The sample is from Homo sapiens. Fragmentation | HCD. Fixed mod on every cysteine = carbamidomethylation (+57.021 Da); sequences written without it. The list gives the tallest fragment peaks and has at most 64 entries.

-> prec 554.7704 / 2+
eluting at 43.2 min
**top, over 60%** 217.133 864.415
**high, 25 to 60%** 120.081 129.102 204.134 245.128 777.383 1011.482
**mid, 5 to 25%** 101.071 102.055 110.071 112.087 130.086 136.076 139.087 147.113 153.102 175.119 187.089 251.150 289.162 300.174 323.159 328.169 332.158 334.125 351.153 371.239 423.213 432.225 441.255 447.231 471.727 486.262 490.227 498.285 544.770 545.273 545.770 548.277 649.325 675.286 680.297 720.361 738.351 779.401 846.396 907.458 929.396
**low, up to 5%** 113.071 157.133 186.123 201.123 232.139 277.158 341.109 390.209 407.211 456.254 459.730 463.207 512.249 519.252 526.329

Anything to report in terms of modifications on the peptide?
No modification to report.

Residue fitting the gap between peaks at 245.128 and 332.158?
The gap is 87.030, which matches serine (S), residue mass 87.032.

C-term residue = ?
Arginine, symbol R.

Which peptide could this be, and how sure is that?
PFSGATTGTGGR, probability 99%

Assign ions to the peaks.
imm R-NH3 = 112.087 | imm F = 120.081 | y1 = 175.119 | a2 = 217.133 | y2 = 232.139 | b2 = 245.128 | y3 = 289.162 | b3 = 332.158 | y4 = 390.209 | y5 = 447.231 | parent-H2O++ = 545.770 | y6 = 548.277 | y7 = 649.325 | y8 = 720.361 | y9 = 777.383 | y10-H2O = 846.396 | y10 = 864.415 | y11 = 1011.482

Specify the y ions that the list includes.
y1, y2, y3, y4, y5, y6, y7, y8, y9, y10 and y11.